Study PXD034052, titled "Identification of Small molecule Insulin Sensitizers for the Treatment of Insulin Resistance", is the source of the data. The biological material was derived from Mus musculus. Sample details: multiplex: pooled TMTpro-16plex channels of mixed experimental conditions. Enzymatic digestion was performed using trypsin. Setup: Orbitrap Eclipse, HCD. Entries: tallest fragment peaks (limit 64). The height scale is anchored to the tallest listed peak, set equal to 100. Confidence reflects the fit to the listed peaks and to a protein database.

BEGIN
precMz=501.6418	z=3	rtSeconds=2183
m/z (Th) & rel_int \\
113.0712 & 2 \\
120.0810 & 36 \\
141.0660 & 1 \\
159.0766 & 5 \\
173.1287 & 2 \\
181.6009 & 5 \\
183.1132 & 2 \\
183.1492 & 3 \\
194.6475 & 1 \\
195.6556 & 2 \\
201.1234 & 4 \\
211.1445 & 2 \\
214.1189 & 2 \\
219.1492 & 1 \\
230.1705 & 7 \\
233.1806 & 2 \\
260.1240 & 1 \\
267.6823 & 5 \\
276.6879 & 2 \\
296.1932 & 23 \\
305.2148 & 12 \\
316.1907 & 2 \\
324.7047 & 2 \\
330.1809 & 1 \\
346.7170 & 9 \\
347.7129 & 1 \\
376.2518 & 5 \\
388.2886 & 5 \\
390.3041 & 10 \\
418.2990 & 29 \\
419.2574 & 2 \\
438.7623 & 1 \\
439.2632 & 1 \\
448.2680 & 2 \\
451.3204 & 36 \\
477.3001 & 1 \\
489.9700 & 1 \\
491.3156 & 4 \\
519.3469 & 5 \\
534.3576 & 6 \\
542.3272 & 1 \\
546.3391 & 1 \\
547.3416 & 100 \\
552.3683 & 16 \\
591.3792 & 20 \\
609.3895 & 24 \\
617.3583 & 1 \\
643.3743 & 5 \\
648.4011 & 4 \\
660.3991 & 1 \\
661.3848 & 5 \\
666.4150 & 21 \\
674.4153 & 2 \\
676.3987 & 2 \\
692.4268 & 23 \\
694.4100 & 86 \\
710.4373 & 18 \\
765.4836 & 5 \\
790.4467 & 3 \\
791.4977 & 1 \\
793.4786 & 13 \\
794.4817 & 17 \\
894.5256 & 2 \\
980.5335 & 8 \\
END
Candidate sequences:
1) (tmtpro)-IEFVTGTK(tmtpro): very high
Molecular formula: C57[13C]14H117N11[15N]4O19
Calculated mass: 1501.9001 Da
Bond coverage: 7 of 7
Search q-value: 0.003
Organism: Mus musculus
Precursor neutral mass: 1501.904 Da
Order not shown by the fragments: none
Ions assigned:
immonium F	120.08
int(TG-H2O)	141.07
int(TG)	159.08
int(VT-CO)	173.13
int(VT-H2O)	183.11
int(VT)	201.12
int(TGT)	260.12
y2-H2O(2+)	267.68
y2(2+)	276.69
y3-H2O(2+)	296.19
cleaved tag	305.21
y4-H2O(2+)	346.72
a1	390.30
b1	418.30
y1	451.32
a2	519.35
y2-H2O	534.36
b2	547.34
y2	552.37
y3-H2O	591.38
y3	609.39
a3	666.42
b3-H2O	676.40
y4-H2O	692.43
b3	694.41
y4	710.44
a4	765.48
y5-H2O	791.50
b4	793.48
b5	894.53